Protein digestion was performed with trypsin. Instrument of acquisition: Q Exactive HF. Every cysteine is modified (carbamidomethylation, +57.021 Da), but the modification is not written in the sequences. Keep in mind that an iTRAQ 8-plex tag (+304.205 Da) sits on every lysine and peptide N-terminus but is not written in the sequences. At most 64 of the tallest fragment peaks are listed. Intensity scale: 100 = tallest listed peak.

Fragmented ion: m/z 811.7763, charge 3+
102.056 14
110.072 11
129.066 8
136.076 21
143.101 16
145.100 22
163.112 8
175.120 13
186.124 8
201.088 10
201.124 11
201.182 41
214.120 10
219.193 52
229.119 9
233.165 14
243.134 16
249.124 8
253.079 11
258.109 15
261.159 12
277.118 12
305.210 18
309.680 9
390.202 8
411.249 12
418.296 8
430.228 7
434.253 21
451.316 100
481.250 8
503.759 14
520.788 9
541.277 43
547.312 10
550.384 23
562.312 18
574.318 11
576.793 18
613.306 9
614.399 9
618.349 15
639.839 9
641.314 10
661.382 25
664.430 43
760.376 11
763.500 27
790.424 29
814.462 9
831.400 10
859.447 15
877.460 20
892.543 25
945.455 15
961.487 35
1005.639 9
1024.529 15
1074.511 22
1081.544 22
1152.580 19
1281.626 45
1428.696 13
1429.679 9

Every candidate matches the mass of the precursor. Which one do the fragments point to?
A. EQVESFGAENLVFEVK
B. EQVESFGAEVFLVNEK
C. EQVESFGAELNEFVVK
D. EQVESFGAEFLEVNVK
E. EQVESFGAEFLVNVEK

Pick D, EQVESFGAEFLEVNVK.

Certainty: very high
Annotated peaks: {"Imm-E": 102.056, "int GA": 129.066, "int VN-CO": 186.124, "int AE": 201.088, "int VE-CO": 201.124, "int VN": 214.120, "int VE": 229.119, "int FL-CO": 233.165, "int LE": 243.134, "int EF-CO": 249.124, "int GAE": 258.109, "int FL": 261.159, "int EF": 277.118, "intact tag": 305.210, "int EFL": 390.202, "b1": 434.253, "y1": 451.316, "y2": 550.384, "b2": 562.312, "b3": 661.382, "y3": 664.430, "y4": 763.500, "b4": 790.424, "b5-H2O": 859.447, "b5": 877.460, "y5": 892.543, "y6": 1005.639, "b6": 1024.529, "b7": 1081.544, "b8": 1152.580, "b9": 1281.626, "b10": 1428.696}
Likely co-fragmented peptide: NQALDDLANVENAFSDVHR (3+, m/z 811.41): y1 175.120, y3 411.249, b2 547.312, y5 613.306, b3 618.349, y6 760.376, y8 945.455, b6 961.487